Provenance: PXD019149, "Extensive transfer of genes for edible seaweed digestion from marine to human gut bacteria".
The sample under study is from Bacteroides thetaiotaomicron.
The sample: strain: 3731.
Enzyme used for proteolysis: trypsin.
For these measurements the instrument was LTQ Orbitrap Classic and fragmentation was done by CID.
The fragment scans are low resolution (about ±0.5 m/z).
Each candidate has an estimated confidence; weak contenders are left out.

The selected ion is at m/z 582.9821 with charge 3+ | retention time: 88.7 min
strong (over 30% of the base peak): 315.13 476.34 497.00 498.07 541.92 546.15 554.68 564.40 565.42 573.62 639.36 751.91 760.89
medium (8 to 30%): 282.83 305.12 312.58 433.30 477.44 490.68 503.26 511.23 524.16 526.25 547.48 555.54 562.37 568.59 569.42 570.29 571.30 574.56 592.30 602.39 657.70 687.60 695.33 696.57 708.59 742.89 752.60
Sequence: IIEVAINEM(ox)TAITGQK
Estimated confidence: 0.90
Modified residues: oxidation on M9 | Molecular formula: C75H131N19O26S | Cleavages seen: 5 of 15 | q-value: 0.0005 | Protein: Large ribosomal subunit protein uL5 (rplE, Q8A488) | Observed mass: 1745.924 Da
Annotation:
m/z 433.30: y4 or y8^2
m/z 526.25: b5
m/z 546.15: y5
m/z 554.68: y10^2
m/z 639.36: b6
m/z 708.59: b13^2
m/z 760.89: y14^2